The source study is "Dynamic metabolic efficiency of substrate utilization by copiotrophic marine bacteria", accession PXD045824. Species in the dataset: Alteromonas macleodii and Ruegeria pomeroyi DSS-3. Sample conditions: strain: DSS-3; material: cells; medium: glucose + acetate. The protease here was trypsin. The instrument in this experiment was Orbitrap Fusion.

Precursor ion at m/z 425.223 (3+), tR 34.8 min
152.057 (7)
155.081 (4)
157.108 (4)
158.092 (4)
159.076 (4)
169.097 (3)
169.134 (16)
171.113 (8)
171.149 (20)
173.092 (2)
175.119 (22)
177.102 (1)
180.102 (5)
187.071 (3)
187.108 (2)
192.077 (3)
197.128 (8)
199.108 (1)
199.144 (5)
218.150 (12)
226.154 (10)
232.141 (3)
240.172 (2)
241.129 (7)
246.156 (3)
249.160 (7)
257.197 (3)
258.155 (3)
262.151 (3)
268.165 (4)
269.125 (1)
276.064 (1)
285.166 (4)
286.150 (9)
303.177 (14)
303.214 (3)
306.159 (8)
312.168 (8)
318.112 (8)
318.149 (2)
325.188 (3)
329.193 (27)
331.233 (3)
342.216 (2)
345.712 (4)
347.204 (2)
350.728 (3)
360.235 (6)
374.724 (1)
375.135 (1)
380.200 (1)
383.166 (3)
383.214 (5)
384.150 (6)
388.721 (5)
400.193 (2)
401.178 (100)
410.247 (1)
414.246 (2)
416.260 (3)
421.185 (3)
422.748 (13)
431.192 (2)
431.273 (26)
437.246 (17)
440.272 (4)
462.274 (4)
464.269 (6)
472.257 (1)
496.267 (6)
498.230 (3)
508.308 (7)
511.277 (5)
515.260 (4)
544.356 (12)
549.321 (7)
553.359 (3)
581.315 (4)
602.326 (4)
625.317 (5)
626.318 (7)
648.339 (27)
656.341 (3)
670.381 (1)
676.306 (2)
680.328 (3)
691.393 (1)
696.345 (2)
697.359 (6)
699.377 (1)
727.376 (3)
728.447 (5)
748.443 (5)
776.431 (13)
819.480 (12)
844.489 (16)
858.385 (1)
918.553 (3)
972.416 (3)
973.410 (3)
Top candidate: REDPKGEMLAK
Confidence in the match: secure, 99%
Chemical formula: C53H92N16O18S
Calculated mass: 1272.6496 Da
Matched intensity: 32%
Cleavages seen: 7 of 10
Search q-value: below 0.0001
Observed mass: 1272.647 Da
Order not fixed by the main ion series: R1-E2, G6-E7, A10-K11
Explained peaks:
218.150	y(2)
331.233	y(3)
462.274	y(4)
648.339	y(6)
776.431	y(7)
388.721	y(7)^2+
437.246	y(8)^2+
286.150	b(2)
401.178	b(3)
498.230	b(4)
269.125	b(2)-NH3
383.166	b(3)-H2O
384.150	b(3)-NH3
258.155	a(2)
318.112	GEM internal
656.341	PKGEML internal